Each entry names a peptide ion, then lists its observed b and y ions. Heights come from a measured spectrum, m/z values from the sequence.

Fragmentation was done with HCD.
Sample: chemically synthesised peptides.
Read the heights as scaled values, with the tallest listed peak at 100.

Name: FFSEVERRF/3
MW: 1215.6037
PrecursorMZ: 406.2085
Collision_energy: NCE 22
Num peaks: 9
166.086 5 y1
239.648 2 y3^2
295.144 4 b2
353.703 1 y5^2
418.225 2 y6^2
461.741 100 y7^2
478.288 1 y3
526.270 4 b8^2
535.275 65 y8^2

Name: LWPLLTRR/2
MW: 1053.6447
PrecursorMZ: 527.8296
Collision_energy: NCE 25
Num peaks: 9
175.119 12 y1
300.171 15 b2
378.248 100 y6^2
432.268 1 y3
471.288 7 y7^2
545.352 3 y4
658.436 1 y5
755.489 25 y6
880.540 8 b7

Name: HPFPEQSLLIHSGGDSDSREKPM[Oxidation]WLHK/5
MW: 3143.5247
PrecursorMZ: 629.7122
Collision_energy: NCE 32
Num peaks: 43
147.113 37 y1
235.119 100 b2
244.128 3 y5^3
284.172 24 y2
304.645 4 b5^2
368.674 8 b6^2
382.187 28 b3
397.256 4 y3
412.190 9 b7^2
414.215 5 y6^2
414.225 5 y9^3
443.236 74 y10^3
468.732 5 b8^2
479.240 4 b4
510.589 13 y12^3
525.274 4 b9^2
586.946 7 y15^3
608.283 25 b5
615.956 24 y16^3
661.643 53 y17^3
664.351 34 y10^2
699.337 18 y18^3
722.373 5 b13^2
730.370 5 y5
737.032 4 y19^3
750.883 10 b14^2
765.380 12 y12^2
803.737 6 y21^3
808.397 9 b15^2
823.373 19 b7
827.423 7 y6
846.424 7 y22^3
851.404 9 y14^2
851.913 10 b16^2
879.915 8 y15^2
889.438 8 y23^3
909.426 12 b17^2
921.789 8 y24^3
923.431 20 y16^2
936.457 18 b8
991.961 9 y17^2
1049.542 17 b9
1162.625 12 b10

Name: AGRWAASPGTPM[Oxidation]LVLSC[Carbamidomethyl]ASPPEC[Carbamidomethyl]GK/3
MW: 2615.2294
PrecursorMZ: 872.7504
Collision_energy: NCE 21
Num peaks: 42
147.113 2 y1
204.134 7 y2
344.160 3 y6^2
364.165 8 y3
478.241 4 b10^2
503.210 2 y9^2
542.283 3 b5
546.726 3 y10^2
590.260 6 y5
600.285 9 b12^2
603.268 8 y11^2
613.320 10 b6
652.802 2 y12^2
656.827 24 b13^2
687.313 100 y6
700.353 23 b7
706.361 53 b14^2
762.903 37 b15^2
774.345 36 y7
797.405 11 b8
806.419 19 b16^2
831.388 42 y15^2
845.382 22 y8
854.427 4 b9
886.435 8 b17^2
910.423 2 y17^2
921.953 21 b18^2
955.474 34 b10
958.949 12 y18^2
965.469 59 b19^2
1002.465 4 y19^2
1005.413 22 y9
1013.995 3 b20^2
1092.445 35 y10
1127.043 5 b22^2
1199.563 2 b12
1205.529 30 y11
1207.058 6 b23^2
1312.647 3 b13
1411.715 6 b14
1524.799 4 b15
1661.770 2 y15

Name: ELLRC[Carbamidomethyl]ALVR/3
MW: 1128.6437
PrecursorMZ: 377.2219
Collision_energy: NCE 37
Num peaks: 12
175.119 100 y1
194.139 1 y3^2
243.134 2 b2
274.187 60 y2
309.673 1 y5^2
387.271 55 y3
387.724 47 y6^2
444.266 45 y7^2
458.309 24 y4
500.808 6 y8^2
618.339 33 y5
743.387 1 b6

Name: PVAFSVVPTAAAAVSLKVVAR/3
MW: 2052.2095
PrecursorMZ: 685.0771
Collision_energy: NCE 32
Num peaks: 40
175.119 4 y1
197.128 45 b2
246.156 2 y2
268.166 45 b3
286.698 1 y5^2
345.224 4 y3
386.756 3 y7^2
415.234 13 b4
444.293 8 y4
471.808 3 y9^2
502.266 7 b5
507.327 3 y10^2
542.846 4 y11^2
572.388 10 y5
578.364 7 y12^2
601.334 8 b6
628.888 5 y13^2
677.414 100 y14^2
685.472 7 y6
700.403 12 b7
726.948 28 y15^2
772.504 30 y7
776.483 5 y16^2
819.999 8 y17^2
871.572 20 y8
893.533 4 y18^2
898.503 1 b9
929.051 6 y19^2
942.609 23 y9
969.540 2 b10
978.586 1 y20^2
1013.647 21 y10
1040.578 1 b11
1084.684 17 y11
1111.615 1 b12
1155.721 8 y12
1182.652 1 b13
1256.769 7 y13
1353.821 69 y14
1452.890 4 y15

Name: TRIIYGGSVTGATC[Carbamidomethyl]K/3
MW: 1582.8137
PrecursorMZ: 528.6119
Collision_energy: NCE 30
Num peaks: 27
147.113 22 y1
186.124 1 b3^2
258.156 3 b2
307.143 16 y2
319.152 17 y6^2
324.197 2 b5^2
352.708 1 b6^2
368.687 3 y7^2
371.240 4 b3
381.219 2 b7^2
408.191 16 y3
424.735 6 b8^2
479.228 14 y4
484.324 20 b4
524.793 19 b10^2
536.250 76 y5
553.304 1 b11^2
637.297 100 y6
647.388 15 b5
704.409 8 b6
736.366 9 y7
761.430 19 b7
823.398 2 y8
848.462 44 b8
880.419 1 y9
937.441 2 y10
947.531 14 b9

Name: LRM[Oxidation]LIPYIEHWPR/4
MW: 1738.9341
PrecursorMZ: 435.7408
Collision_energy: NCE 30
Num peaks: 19
175.119 15 y1
199.108 10 y4^3
209.118 15 b3^2
265.660 9 b4^2
270.192 8 b2
272.172 29 y2
298.159 8 y4^2
366.522 11 y8^3
417.228 43 b3
419.222 16 y6^2
458.251 24 y3
500.754 25 y7^2
530.312 100 b4
549.280 98 y8^2
595.310 42 y4
643.396 12 b5
724.353 47 y5
837.437 50 y6
1000.500 24 y7

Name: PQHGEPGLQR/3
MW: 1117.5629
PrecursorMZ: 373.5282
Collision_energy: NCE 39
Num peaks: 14
175.119 71 y1
182.092 52 b3^2
210.603 11 b4^2
226.119 18 b2
275.124 7 b5^2
285.672 12 y5^2
303.178 28 y2
323.651 5 b6^2
363.178 7 b3
416.262 18 y3
473.283 100 y4
549.242 5 b5
570.336 54 y5
756.400 4 y7

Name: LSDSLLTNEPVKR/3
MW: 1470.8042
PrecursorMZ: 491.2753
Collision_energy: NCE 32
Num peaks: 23
175.119 16 y1
201.123 34 b2
250.171 4 y4^2
303.214 5 y2
314.692 1 y5^2
316.150 22 b3
371.714 6 y6^2
402.282 3 y3
403.182 17 b4
422.238 27 y7^2
478.780 43 y8^2
499.335 56 y4
516.266 6 b5
535.322 17 y9^2
578.838 25 y10^2
628.378 18 y5
636.351 32 y11^2
679.867 53 y12^2
742.421 47 y6
843.468 100 y7
956.552 43 y8
1069.636 4 y9
1156.668 2 y10